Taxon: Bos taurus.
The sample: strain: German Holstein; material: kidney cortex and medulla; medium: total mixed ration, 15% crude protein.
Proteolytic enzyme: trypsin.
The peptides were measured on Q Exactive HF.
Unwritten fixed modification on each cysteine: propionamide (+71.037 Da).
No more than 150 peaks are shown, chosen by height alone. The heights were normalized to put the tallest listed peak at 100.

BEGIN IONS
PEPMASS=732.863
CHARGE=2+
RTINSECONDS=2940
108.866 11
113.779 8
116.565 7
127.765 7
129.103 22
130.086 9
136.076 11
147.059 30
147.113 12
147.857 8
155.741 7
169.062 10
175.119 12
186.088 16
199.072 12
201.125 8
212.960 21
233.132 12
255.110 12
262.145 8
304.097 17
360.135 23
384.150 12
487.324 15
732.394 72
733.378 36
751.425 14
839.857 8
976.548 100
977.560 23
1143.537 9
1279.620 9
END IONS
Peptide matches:
1. ANCEPQTYGIGLK (0.99)
PTMs: only the fixed ones
Elemental formula: C63H101N17O21S
Calculated mass: 1463.7079 Da
Bonds covered: 5 of 12
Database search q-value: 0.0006
Protein: Electron transfer flavoprotein-ubiquinone oxidoreductase, mitochondrial (ETFDH, Q2KIG0)
Residues: 264-276
Neutral mass: 1463.711 Da
Identified fragments: 129.103 is y(1)-H2O; 130.086 is y(1)-NH3; 136.076 is imm(Y); 147.113 is y(1); 169.062 is b(2)-NH3; 186.088 is b(2); 304.097 is int(CE); 360.135 is b(3); 487.324 is y(5); 976.548 is y(9); 977.560 is y(9) M+1